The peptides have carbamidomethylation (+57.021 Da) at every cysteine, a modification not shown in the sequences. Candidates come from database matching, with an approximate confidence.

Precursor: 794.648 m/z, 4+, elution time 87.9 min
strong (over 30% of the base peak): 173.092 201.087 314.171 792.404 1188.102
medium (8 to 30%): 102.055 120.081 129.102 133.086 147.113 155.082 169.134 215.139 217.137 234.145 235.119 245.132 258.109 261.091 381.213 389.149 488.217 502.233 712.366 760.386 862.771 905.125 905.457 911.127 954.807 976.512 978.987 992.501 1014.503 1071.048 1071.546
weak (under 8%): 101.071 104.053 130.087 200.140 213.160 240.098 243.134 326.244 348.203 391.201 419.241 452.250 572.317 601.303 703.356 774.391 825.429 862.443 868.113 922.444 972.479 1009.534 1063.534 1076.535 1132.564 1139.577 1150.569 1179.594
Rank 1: AELMEQVPHIALFCQENRPSIPYAFSK [very high, 99%]
Chemical formula: C143H219N37O41S2
Calculated mass: 3174.5631 Da
Share of listed intensity explained: 82%
Bond coverage: 17 of 26
Organism: Homo sapiens
Precursor neutral mass: 3174.563 Da
Order taken from the database: A1-E2, F13-R18, P19-I21, P22-Y23
Explained peaks: {"b2": 201.087, "a2": 173.092, "y20^2": 1188.102, "b3": 314.171, "y20^3": 792.404, "int. MEQ": 389.149, "y24^3": 954.807, "y18^2+i": 1071.546, "int. PH": 235.119, "y17^2": 1014.503, "int. LM-28": 217.137, "Imm-E": 102.055, "y6": 712.366, "y2": 234.145, "Imm-F": 120.081, "y23^3": 911.127, "y25^3": 992.501, "y18^2": 1071.048, "int. EQ": 258.109, "int. EL-28": 215.139, "int. LMEQ": 502.233, "y13-17^2": 760.386, "y16^2": 978.987, "int. MEQV": 488.217, "y3": 381.213, "y1": 147.113, "y1-18": 129.102, "int. LM": 245.132, "int. ME": 261.091, "y15^2": 922.444, "b11-18^2": 601.303, "Imm-Q": 101.071, "Imm-M": 104.053, "y4": 452.250, "int. PHI": 348.203, "y20-17^2": 1179.594, "int. PHIA": 419.241, "int. EL": 243.134, "int. EQ-18": 240.098, "y1-17": 130.087, "y9": 1009.534, "y19^2": 1139.577, "y21^3": 825.429, "y22^3": 868.113}

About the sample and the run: The analysed material came from Homo sapiens. Conditions of this sample: material: kidney tissue; method: LC-MS/MS, Q Exactive HF. For digestion, trypsin was used. The data were collected using HCD fragmentation.